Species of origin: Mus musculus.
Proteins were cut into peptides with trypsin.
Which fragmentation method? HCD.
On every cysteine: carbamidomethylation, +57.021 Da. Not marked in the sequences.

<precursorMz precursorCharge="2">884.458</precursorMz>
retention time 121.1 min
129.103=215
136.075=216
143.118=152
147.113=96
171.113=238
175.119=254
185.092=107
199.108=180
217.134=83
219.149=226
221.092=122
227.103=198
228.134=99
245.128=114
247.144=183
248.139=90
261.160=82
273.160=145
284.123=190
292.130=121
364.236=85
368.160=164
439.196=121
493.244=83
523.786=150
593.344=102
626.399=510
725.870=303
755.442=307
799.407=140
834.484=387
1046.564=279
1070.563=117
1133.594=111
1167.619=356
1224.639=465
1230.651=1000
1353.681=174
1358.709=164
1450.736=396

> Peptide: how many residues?
17 residues in total.

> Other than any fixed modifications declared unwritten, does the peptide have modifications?
No, none to report.

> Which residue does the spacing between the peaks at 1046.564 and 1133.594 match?
gap=87.030; residue=serine (S); residue mass=87.032

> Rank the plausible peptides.
VFYGAPSPDGALGTLFR - 99%

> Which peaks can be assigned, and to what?
136.075 → immonium Y
175.119 → y_1
219.149 → a_2
247.144 → b_2
292.130 → int YGA
368.160 → int FYG
439.196 → int FYGA
523.786 → y_10++
593.344 → y_5
834.484 → y_8
1046.564 → y_10
1133.594 → y_11
1230.651 → y_12
1358.709 → y_14
Likely interfering peptide: AVFPEGPWEEPLQLR [z=2] - b_2 171.113, y_5 626.399, y_6 755.442, y_8 1070.563, y_9 1167.619, y_10 1224.639, y_11 1353.681, y_12 1450.736